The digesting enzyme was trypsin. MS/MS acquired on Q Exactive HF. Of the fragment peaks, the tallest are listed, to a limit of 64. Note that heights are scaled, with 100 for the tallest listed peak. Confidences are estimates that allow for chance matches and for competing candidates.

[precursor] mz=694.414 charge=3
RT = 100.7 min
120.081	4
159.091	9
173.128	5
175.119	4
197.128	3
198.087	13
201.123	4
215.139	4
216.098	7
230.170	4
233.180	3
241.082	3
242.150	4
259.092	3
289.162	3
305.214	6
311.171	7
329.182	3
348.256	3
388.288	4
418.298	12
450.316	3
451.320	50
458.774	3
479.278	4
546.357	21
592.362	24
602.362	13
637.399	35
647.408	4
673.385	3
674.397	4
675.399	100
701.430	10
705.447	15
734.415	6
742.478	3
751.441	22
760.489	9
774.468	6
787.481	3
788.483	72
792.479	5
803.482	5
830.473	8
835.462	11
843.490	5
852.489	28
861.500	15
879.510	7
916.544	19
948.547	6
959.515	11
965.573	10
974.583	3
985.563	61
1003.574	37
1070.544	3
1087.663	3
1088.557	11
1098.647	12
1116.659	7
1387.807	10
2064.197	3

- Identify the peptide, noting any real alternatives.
  [+304.2071]-LQEIQSLLTNWK[+304.2071] (near certain)

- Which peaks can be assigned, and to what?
  451.320 y_1, 637.399 y_2, 751.441 y_3, 852.489 y_4, 965.573 y_5, 418.298 b_1, 546.357 b_2, 675.399 b_3, 788.483 b_4, 916.544 b_5, 1003.574 b_6, 1116.659 b_7, 734.415 y_3-NH3, 835.462 y_4-NH3, 948.547 y_5-NH3, 985.563 b_6-H2O, 1098.647 b_7-H2O, 647.408 a_3, 760.489 a_4, 173.128 internal-SL-CO, 197.128 internal-LT-H2O, 198.087 internal-QS-H2O, 201.123 internal-SL, 215.139 internal-LT, 216.098 internal-QS, 242.150 internal-IQ, 311.171 internal-IQS-H2O, 329.182 internal-IQS, 159.091 W immonium, 305.214 intact tag
Another precursor seems to contribute: [+304.2071]-SSLISSLEEEVSILNR, 3+, precursor 694.05. Ions: 175.119 y_1, 289.162 y_2, 479.278 b_2, 592.362 b_3, 602.362 y_5, 701.430 y_6, 705.447 b_4, 792.479 b_5, 830.473 y_7, 879.510 b_6, 959.515 y_8, 1088.557 y_9